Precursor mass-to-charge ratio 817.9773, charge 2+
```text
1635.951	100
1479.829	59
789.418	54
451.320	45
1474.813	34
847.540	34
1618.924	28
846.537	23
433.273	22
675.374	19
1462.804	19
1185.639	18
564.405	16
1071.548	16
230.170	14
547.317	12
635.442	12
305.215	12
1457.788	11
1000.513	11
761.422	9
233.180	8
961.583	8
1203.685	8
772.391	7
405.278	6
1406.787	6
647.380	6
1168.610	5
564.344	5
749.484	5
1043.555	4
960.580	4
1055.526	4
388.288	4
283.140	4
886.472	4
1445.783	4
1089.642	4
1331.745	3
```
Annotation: y(1)+ +K(+304.21) (451.320), y(2)+ +I (564.405), y(3)+ +A (635.442), y(4)+ +N (749.484), y(5)+ +P (846.537), y(6)+ +N (960.580), b(1)+ +(+304.21)-Q (433.273), b(2)+ +N (547.317), b(3)+ +Q (675.374), b(4)+ +N (789.418), b(5)+ +P (886.472), b(6)+ +N (1000.513), b(7)+ +A (1071.548), b(4)-NH3+ (772.391), a(1)+ (405.278), a(3)+ (647.380), a(4)+ (761.422), a(7)+ (1043.555), int(PNA) (283.140), cleaved tag (305.215)
Rank 1: (+304.21)-QNQNPNAIK(+304.21)
Reliability: 99%
Could also be: none found
Formula: C58[13C]14H121N17[15N]4O21 | Theoretical neutral mass: 1633.9397 Da | Precursor mass error: +0.2 ppm | Matched intensity: 44% | Cleavages seen: 8 of 8 | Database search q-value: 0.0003 | Observed mass: 1633.940 Da | Residues whose order the peaks leave open: none

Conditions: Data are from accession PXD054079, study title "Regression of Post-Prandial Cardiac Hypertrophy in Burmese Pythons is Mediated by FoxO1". Sample origin: Python bivittatus. The sample: material: heart ventricle tissue; mixed: pooled feeding timepoints (TMT multiplex). Proteins were subjected to digestion with trypsin. The mass spectrometer used for acquisition was Q Exactive HF-X. Fragments with a clear isotope pattern were recalculated as singly charged ions.